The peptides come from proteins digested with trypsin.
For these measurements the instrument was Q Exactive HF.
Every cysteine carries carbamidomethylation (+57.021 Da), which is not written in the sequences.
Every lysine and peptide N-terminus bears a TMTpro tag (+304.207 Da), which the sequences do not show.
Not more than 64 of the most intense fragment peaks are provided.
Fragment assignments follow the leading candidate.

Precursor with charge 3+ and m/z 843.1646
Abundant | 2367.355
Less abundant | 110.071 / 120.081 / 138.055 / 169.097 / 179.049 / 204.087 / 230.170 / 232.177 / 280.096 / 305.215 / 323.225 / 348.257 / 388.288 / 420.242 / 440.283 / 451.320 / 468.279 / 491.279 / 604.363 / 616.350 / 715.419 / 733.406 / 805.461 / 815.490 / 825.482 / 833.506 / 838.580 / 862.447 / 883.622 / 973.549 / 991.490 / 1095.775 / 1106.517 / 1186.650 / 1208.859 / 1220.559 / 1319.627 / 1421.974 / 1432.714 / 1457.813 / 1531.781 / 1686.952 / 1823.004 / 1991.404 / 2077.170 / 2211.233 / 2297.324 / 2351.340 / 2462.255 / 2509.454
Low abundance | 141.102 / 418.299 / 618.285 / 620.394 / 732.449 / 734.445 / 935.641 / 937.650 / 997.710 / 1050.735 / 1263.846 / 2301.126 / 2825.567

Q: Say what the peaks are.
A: 451.320 y1 +K; 883.622 y2 +K; 1095.775 y4 +VL; 1208.859 y5 +L; 1421.974 y7 +NV; 420.242 b1 +D; 491.279 b2 +A; 604.363 b3 +L; 733.406 b4 +E; 862.447 b5 +E; 991.490 b6 +E; 1106.517 b7 +D; 1220.559 b8 +N; 1319.627 b9 +V; 1432.714 b10 +L; 1531.781 b11 +V; 2077.170 b13 +LK; 305.215 cleaved tag

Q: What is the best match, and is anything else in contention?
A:
#1 DALEEEDNVLVLKK [0.99]

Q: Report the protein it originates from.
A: Protein disulfide-isomerase (P4hb, P04785), residues 20 to 33.

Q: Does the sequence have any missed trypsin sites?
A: It contains 1, located after K13.

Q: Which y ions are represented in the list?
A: y1, y2, y4, y5 and y7.

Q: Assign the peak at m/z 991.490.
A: The ion b6 gives the peak at m/z 991.490; it corresponds to the first 6 residues (DALEEE), charge 1+.